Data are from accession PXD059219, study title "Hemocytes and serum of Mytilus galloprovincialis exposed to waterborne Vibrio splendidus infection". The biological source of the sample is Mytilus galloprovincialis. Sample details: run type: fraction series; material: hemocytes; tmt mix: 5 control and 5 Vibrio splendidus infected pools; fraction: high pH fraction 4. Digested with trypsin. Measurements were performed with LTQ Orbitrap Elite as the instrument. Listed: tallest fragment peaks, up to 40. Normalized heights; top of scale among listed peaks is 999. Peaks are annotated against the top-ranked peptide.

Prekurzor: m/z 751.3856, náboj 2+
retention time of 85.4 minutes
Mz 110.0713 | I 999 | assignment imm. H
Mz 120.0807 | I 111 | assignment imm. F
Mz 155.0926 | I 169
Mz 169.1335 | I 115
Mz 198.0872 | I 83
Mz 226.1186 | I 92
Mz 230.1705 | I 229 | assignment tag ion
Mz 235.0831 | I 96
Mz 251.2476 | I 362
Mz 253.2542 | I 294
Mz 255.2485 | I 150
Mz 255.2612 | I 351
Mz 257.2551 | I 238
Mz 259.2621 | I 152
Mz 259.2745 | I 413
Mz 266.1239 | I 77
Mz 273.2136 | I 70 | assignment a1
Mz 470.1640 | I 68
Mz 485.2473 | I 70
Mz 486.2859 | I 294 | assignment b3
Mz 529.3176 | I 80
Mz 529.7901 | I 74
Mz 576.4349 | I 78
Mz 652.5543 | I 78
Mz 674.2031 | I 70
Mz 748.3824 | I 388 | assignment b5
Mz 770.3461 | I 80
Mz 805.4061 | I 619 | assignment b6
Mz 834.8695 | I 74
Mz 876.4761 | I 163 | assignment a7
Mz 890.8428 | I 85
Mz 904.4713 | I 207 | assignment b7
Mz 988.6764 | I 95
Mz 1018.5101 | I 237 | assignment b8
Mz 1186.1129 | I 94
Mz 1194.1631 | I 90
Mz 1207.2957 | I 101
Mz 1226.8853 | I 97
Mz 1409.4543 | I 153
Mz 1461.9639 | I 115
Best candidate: [TMT6plex]-ANAFDGVNHQIS 0.90
Formula: C62[13C]4H101N18[15N]O21 | Error: +2.8 ppm | Matched intensity: 45% | Measured neutral mass: 1500.757 Da